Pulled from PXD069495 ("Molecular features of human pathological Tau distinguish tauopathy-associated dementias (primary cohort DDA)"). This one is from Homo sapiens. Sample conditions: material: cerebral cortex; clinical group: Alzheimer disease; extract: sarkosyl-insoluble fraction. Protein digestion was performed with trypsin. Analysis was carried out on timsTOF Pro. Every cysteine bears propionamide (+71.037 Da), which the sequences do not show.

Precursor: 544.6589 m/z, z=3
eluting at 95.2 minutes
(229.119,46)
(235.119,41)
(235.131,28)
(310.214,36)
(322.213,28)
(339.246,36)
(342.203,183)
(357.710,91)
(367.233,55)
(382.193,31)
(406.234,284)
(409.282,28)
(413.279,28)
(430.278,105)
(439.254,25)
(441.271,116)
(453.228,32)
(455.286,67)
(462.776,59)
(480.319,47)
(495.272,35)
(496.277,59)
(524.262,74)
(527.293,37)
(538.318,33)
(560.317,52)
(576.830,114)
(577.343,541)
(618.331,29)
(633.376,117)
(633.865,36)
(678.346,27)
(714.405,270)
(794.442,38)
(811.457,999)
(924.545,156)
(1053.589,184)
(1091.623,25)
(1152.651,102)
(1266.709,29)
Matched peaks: int. VE = 229.119, int. PH = 235.119, int. PVI = 310.214, int. IVE = 342.203, y6^2 = 357.710, b4 = 367.233, y7^2 = 406.234, int. PVIV = 409.282, y4 = 430.278, int. VEIP = 439.254, int. VIVE = 441.271, int. PHFA = 453.228, int. IVEI = 455.286, y8^2 = 462.776, b5 = 480.319, int. IPHF = 495.272, int. PHFAA = 524.262, y9^2 = 527.293, y5-NH3 = 560.317, y10^2 = 576.830, y5 = 577.343, y11^2 = 633.376, y6 = 714.405, y7-NH3 = 794.442, y7 = 811.457, y8 = 924.545, y9 = 1053.589, y10 = 1152.651
What it could be: {"LGPVIVEIPHFAALR": 0.99}
PTMs: none
Bonds covered: 8 of 14
Source protein: Ankyrin-2 (ANK2, Q01484)
Taxon: Homo sapiens
Neutral mass: 1630.955 Da
Residues the ladder does not order: L1-V4, A12-R15